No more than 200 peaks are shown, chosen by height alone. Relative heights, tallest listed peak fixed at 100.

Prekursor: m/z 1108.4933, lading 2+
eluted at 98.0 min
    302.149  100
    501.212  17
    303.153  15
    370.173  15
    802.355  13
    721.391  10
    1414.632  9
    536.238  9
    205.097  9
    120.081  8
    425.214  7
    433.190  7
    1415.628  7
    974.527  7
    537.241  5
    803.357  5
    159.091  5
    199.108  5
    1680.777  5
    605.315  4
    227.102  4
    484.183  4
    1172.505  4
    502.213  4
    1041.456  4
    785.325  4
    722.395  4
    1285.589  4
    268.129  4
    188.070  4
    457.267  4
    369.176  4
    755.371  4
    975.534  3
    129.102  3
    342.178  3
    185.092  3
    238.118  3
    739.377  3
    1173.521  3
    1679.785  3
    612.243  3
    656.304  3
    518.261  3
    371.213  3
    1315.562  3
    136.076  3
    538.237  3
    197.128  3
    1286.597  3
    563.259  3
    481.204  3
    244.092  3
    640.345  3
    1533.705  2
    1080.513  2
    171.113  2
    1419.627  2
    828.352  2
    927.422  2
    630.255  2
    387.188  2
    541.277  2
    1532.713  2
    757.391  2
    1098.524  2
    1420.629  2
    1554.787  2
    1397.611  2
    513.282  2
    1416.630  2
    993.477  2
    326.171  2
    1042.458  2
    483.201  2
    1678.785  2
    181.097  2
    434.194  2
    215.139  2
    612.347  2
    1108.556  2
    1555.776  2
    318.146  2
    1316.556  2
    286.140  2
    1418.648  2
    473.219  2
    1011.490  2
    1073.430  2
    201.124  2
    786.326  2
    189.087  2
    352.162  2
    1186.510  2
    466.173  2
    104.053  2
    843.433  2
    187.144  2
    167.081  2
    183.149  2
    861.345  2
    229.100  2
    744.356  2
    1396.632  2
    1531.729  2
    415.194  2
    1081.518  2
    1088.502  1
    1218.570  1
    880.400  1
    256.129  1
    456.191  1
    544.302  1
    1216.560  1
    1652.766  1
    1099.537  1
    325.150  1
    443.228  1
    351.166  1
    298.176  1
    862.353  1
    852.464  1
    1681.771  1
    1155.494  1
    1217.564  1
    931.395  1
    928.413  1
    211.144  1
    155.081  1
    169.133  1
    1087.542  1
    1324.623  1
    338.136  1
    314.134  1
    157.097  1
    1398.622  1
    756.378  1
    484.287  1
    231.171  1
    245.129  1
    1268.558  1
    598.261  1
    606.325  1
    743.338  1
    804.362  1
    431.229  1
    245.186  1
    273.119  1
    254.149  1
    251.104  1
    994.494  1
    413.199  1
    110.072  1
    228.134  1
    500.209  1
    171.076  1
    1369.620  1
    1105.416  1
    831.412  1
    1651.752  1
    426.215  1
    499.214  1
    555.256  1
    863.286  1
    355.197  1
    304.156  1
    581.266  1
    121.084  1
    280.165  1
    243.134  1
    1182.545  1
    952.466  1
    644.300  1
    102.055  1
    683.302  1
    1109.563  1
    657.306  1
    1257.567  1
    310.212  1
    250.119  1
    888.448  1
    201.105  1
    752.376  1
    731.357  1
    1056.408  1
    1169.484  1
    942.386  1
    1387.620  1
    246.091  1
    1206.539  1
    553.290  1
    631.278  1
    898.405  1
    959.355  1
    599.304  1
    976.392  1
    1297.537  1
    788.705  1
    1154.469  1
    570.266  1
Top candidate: VPISGWN(deam)GDNMLEPSANMPW
Estimated confidence: 0.98
Calculated mass: 2214.9714 Da | Precursor error: +0.3 ppm | Explained intensity: 53% | Precursor neutral mass: 2214.972 Da
Ion assignments: [(102.055, "immonium E"), (104.053, "immonium M"), (157.097, "int. PS-CO"), (159.091, "immonium W"), (167.081, "int. PS-H2O"), (169.133, "a2"), (183.149, "int. PI-CO"), (185.092, "int. PS"), (197.128, "b2"), (199.108, "int. EP-CO"), (201.105, "int. MP-CO"), (201.124, "int. IS"), (205.097, "y1"), (211.144, "int. PI"), (215.139, "int. LE-CO"), (227.102, "int. EP"), (229.100, "int. MP"), (238.118, "int. PSA-H2O"), (243.134, "int. LE"), (245.129, "int. ML"), (246.091, "int. NM"), (256.129, "int. PSA"), (273.119, "int. SAN"), (280.165, "int. PIS-H2O"), (298.176, "int. PIS"), (302.149, "y2"), (303.153, "y2 iso1"), (304.156, "y2 iso2"), (310.212, "b3"), (314.134, "int. EPS"), (355.197, "int. PISG"), (370.173, "int. PSAN"), (433.190, "y3"), (434.194, "y3 iso1"), (501.212, "int. PSANM"), (502.213, "int. PSANM iso1"), (541.277, "int. PISGW"), (598.261, "int. PSANMP"), (612.347, "a6"), (640.345, "b6"), (656.304, "int. PISGWN(deam)"), (657.306, "int. PISGWN(deam) iso1"), (755.371, "b7"), (756.378, "b7 iso1"), (785.325, "y7-NH3"), (786.326, "y7-NH3 iso1"), (802.355, "y7"), (803.357, "y7 iso1"), (804.362, "y7 iso2"), (927.422, "b9"), (931.395, "y8"), (1041.456, "b10"), (1042.458, "b10 iso1"), (1172.505, "b11"), (1268.558, "b12-NH3"), (1285.589, "b12"), (1286.597, "b12 iso1"), (1397.611, "b13-NH3"), (1398.622, "b13-NH3 iso1"), (1414.632, "b13"), (1415.628, "b13 iso1"), (1416.630, "b13 iso2"), (1651.752, "b16-H2O"), (1652.766, "b16-H2O iso1")]

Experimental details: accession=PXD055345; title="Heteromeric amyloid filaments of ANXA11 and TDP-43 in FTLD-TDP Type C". The specimen is from Homo sapiens. Sample conditions: material: prefrontal cortex, sarkosyl-insoluble filament extract; clinical group: FTLD-TDP type C; extract: sarkosyl-insoluble, chymotrypsin digest; fraction: 1. Digestion: chymotrypsin. Which instrument and fragmentation? Q Exactive Plus and HCD.